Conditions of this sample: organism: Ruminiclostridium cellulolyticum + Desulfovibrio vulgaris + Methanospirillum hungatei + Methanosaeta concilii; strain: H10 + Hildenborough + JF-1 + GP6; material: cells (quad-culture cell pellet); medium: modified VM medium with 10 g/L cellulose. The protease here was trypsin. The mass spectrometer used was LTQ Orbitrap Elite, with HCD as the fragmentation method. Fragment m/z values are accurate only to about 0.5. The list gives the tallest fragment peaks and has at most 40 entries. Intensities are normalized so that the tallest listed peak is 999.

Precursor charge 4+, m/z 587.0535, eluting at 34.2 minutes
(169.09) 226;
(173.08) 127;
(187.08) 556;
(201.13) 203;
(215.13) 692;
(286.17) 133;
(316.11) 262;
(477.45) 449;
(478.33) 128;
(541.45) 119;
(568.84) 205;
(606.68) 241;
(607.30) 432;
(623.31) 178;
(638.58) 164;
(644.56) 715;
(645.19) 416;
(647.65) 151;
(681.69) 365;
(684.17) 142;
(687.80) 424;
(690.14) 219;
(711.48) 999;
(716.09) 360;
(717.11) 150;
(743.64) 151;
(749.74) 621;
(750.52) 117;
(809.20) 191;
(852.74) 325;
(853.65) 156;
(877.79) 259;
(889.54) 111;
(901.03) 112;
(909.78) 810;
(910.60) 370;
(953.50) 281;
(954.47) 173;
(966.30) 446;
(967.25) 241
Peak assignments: a2 (187.08), b2 (215.13), b3 (286.17), y9 2+ (541.45), y15 3+ (568.84), y16 3+ (606.68), y11-H2O 2+ or y17-H2O 3+ (638.58), y17 3+ (644.56), y11 2+ (647.65), y18 3+ or b13-H2O 2+ (687.80), y19 3+ or b7-H2O (711.48), y12 2+ (716.09), y20 3+ (749.74), y14 2+ (809.20), y15 2+ (852.74), y16 2+ (909.78), y8 (953.50), y8 13C (954.47), y17 2+ (966.30)
Best match: VDAEINSSVHVLKPGQTM[Oxidation]TFR (confidence 98%)
PTMs: oxidation on M18
Calculated monoisotopic mass: 2344.1845 Da
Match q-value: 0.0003
Protein match: cellulase (Ccel_0429, B8I5Z5)
Species: Ruminiclostridium cellulolyticum
Stretches of unproven order: S8-V9, V11-L12, P14-R21